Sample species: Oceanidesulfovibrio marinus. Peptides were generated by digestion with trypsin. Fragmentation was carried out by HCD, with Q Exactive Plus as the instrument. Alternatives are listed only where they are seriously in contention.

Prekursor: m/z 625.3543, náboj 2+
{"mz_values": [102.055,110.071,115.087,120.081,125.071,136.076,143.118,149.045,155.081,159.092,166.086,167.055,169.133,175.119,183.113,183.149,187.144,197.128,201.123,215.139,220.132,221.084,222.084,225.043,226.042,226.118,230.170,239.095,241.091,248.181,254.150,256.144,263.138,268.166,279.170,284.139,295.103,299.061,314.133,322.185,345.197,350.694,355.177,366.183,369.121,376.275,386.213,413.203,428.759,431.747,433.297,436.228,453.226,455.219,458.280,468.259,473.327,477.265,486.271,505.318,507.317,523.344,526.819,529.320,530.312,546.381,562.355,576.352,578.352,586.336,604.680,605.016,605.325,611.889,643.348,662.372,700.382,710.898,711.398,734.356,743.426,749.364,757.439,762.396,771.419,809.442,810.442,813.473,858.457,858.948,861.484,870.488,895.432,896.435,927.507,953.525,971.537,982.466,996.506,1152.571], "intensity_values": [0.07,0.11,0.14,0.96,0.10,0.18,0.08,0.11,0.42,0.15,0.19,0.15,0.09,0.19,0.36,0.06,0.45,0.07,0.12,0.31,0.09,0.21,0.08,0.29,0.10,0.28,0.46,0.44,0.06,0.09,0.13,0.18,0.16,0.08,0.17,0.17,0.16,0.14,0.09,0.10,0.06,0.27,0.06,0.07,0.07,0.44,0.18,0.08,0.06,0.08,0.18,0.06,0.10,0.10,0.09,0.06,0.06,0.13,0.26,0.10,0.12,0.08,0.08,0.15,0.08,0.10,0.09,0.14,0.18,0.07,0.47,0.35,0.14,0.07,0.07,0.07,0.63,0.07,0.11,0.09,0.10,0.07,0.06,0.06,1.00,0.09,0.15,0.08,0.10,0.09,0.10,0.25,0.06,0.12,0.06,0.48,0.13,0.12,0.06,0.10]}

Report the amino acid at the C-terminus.
F = phenylalanine.

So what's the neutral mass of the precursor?
The m/z less the proton mass (1.00728), all multiplied by 2, is 1248.694 Da.

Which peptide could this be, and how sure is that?
[+229.1629]-DLAGGGAVTIF
P(correct): 99%

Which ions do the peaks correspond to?
120.08 = immonium F, 166.09 = y1, 230.17 = tag ion, 279.17 = y2, 345.20 = b1, 458.28 = b2, 529.32 = b3, 586.34 = b4, 700.38 = b6, 743.43 = a7, 771.42 = b7, 870.49 = b8, 953.53 = b9-H2O, 971.54 = b9

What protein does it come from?
HAMP domain-containing protein (E8L03_19785, A0ABX6NLB8), residues 132 to 142.